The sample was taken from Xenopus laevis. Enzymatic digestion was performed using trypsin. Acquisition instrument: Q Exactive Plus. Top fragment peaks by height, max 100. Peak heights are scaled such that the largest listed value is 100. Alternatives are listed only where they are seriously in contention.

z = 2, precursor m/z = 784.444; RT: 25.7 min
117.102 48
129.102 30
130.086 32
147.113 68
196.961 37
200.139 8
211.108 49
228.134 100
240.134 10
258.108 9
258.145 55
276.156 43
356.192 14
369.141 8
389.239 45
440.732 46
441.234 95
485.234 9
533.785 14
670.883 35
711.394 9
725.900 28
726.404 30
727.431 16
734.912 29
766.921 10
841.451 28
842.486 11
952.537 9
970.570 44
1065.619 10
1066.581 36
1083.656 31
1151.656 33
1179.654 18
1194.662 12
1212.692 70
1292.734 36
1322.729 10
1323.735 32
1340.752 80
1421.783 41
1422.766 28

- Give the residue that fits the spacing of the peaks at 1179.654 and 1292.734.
  With a residue mass of 113.084, leucine or isoleucine (L/I) matches the gap of 113.080.

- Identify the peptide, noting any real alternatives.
  VQQELSRPQILEK (prob. 0.99)

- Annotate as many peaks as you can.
  129.102: y1-H2O; 130.086: y1-NH3; 147.113: y1; 200.139: a2; 211.108: b2-NH3; 228.134: b2; 258.108: QE internal; 258.145: y2-H2O; 276.156: y2; 356.192: b3; 389.239: y3; 485.234: b4; 533.785: b9++; 670.883: y11++; 711.394: b12++; 725.900: y12-H2O++; 726.404: y12-NH3++; 727.431: y6; 734.912: y12++; 841.451: b7; 970.570: y8; 1066.581: b9; 1083.656: y9; 1151.656: a10; 1179.654: b10; 1212.692: y10; 1292.734: b11; 1322.729: y11-H2O; 1323.735: y11-NH3; 1340.752: y11; 1421.783: b12